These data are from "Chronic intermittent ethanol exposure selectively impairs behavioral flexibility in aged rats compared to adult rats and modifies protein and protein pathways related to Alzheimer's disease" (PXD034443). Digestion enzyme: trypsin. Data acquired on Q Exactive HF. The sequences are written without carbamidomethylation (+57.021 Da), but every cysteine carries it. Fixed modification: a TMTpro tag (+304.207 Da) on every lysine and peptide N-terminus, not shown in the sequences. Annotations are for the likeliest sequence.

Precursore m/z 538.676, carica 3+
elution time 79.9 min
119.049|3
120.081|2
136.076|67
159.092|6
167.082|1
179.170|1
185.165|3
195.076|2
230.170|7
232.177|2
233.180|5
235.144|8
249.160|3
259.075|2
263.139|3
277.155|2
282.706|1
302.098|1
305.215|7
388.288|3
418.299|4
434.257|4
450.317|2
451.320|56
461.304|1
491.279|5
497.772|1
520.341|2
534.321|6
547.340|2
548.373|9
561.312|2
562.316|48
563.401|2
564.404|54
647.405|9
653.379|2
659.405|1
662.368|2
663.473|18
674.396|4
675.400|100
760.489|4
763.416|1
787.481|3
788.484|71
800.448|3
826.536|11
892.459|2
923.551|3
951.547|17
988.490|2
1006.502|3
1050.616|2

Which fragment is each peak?
imm. Y at 136.076, internal YV-CO at 235.144, internal IY-CO at 249.160, internal YV at 263.139, internal IY at 277.155, y2^2+ at 282.706, intact tag at 305.215, b1 at 434.257, y1 at 451.320, b2 at 491.279, a3 at 534.321, b3 at 562.316, y2 at 564.404, a4 at 647.405, y3 at 663.473, b4 at 675.400, a5 at 760.489, b5 at 788.484, y4 at 826.536, a6 at 923.551, b6 at 951.547, b7 at 1050.616

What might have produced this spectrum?
- EGAIIYVIK	very high, 99%

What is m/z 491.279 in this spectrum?
The ion at m/z 491.279 is b2, corresponding to the first 2 residues (EG), charge 1+.

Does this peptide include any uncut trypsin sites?
No missed cleavages.

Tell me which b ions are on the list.
b1, b2, b3, b4, b5, b6 and b7.